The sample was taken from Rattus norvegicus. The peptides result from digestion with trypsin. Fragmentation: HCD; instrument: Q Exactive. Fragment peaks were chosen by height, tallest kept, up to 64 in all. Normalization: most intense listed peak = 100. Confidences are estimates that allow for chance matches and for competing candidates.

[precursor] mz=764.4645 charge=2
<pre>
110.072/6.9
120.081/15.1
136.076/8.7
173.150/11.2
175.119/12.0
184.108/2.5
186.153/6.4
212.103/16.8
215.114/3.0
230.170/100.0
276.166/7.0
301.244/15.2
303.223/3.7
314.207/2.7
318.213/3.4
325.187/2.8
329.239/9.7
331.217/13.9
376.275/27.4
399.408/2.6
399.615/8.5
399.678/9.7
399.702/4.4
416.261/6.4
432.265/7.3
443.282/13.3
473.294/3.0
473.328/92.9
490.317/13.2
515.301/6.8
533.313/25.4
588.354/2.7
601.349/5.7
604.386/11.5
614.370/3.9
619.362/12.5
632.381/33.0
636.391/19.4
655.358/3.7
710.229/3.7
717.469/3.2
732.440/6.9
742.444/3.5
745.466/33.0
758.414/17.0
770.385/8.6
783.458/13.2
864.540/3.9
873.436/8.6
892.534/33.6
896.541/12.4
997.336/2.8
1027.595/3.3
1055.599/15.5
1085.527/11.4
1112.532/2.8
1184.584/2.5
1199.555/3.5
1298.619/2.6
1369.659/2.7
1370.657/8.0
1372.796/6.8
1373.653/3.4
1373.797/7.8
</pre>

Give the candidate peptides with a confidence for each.
[+229.1629]-TTTVIFYPK[+229.1629]
Confidence: 99%

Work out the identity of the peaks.
120.081 is immonium F, 136.076 is immonium Y, 230.170 is whole tag, 303.223 is a1, 314.207 is TVI internal, 331.217 is b1, 376.275 is y1, 432.265 is b2, 473.328 is y2, 515.301 is b3-H2O, 533.313 is b3, 604.386 is a4, 614.370 is b4-H2O, 619.362 is y3-NH3, 632.381 is b4, 636.391 is y3, 717.469 is a5, 745.466 is b5, 783.458 is y4, 864.540 is a6, 892.534 is b6, 896.541 is y5, 1027.595 is a7, 1055.599 is b7
Apparently also in the isolation window: [+229.1629]-VNPDDVGGEALGR, 2+, precursor 764.40. Ions: 175.119 is y1, 416.261 is y4, 443.282 is b2, 655.358 is b4, 758.414 is y8, 770.385 is b5, 873.436 is y9, 1085.527 is y11